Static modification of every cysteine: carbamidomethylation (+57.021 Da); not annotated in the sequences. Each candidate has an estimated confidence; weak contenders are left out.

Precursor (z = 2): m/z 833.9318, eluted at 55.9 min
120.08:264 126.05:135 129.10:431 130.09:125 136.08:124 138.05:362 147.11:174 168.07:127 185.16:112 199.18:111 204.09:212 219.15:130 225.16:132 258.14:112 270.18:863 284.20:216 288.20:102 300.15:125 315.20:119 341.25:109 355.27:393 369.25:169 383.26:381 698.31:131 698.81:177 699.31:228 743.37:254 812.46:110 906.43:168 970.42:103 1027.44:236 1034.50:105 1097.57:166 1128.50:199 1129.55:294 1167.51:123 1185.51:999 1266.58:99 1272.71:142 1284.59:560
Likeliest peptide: VGLIVGTGSNACYVEK (90%)
Modified residues: only the fixed ones | Molecular formula: C72H119N19O24S | Theoretical neutral mass: 1665.8396 Da | Explained intensity: 61% | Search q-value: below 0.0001 | Measured neutral mass: 1665.849 Da | Stretches of unproven order: V1-L3, S9-A11, Y13-E15
Labelled peaks:
129.10  a2+
130.09  y1-NH3+
136.08  Y immonium
147.11  y1+
258.14  y2-H2O+
270.18  b3+
284.20  int. GLI
355.27  a4+
383.26  b4+
698.31  y5+
970.42  y8+
1027.44  y9+
1128.50  y10+
1129.55  b12+
1167.51  y11-H2O+
1185.51  y11+
1266.58  y12-H2O+
1284.59  y12+

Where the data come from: Sample source (organism): Nasonia vitripennis. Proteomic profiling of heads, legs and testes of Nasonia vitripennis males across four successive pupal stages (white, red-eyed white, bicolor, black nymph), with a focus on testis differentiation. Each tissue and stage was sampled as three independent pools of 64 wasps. Protein digestion was performed with trypsin. Tandem mass spectra were obtained on Q Exactive HF.